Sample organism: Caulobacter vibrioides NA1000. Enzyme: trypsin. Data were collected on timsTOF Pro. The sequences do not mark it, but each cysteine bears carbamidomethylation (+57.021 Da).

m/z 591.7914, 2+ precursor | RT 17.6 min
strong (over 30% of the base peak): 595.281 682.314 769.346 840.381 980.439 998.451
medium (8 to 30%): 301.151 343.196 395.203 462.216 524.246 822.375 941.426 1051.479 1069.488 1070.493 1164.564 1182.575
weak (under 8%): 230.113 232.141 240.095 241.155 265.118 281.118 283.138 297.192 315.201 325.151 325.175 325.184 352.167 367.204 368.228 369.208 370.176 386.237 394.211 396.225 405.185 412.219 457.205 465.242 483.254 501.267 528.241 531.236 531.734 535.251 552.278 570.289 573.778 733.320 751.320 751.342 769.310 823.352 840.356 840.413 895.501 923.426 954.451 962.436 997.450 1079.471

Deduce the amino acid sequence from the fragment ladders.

The precursor appears at m/z 591.7914 with charge 2+; its neutral mass is 1181.568 Da.

y ladder, read from the C-terminal end, beginning with water plus a proton (19.018):
y2 232.141: +213.123 = a gap that fits G + R, or N + V (order open)
y3 395.203: +163.062 = Y
y4 524.246: +129.043 = E
y5 595.281: +71.035 = A
y6 682.314: +87.033 = S
y7 769.346: +87.032 = S
y8 840.381: +71.035 = A
y9 941.426: +101.045 = T
y10 998.451: +57.025 = G
y11 1069.488: +71.037 = A
Going from the last y ion to the whole peptide (MH+): 113.09 = L/I

b ladder, read from the N-terminal end, beginning with a proton (1.007):
b? 343.196: +342.189 = a gap that fits R + W (order open)
b? 501.267: +158.071 = a gap that fits A + S, or G + T (order open)

From these steps alone: LAGTASSAEY[213.123 Da]. I and L are not distinguished.

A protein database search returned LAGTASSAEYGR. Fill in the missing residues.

The gap of 213.123 is GR, calculated 213.123.
Its calculated mass is 1181.568 Da, and the precursor gives 1181.568.

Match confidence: firm, 99%
What each peak is: 769.346 [y7], 998.451 [y10], 840.381 [y8], 682.314 [y6], 980.439 [y10-18], 595.281 [y5], 1051.479 [y11-18], 524.246 [y4], 395.203 [y3], 462.216 [y9-18(2+)], 822.375 [y8-18], 1069.488 [y11], 941.426 [y9], 1182.575 [parent], 301.151 [internal AGTA], 343.196 [b4], 315.201 [a4], 483.254 [b6-18], 325.184 [b4-18], 923.426 [y9-18], 230.113 [internal AGT], 396.225 [b5-18], 823.352 [y8-17], 535.251 [y11(2+)], 751.342 [y7-18], 570.289 [b7-18], 501.267 [b6], 232.141 [y2]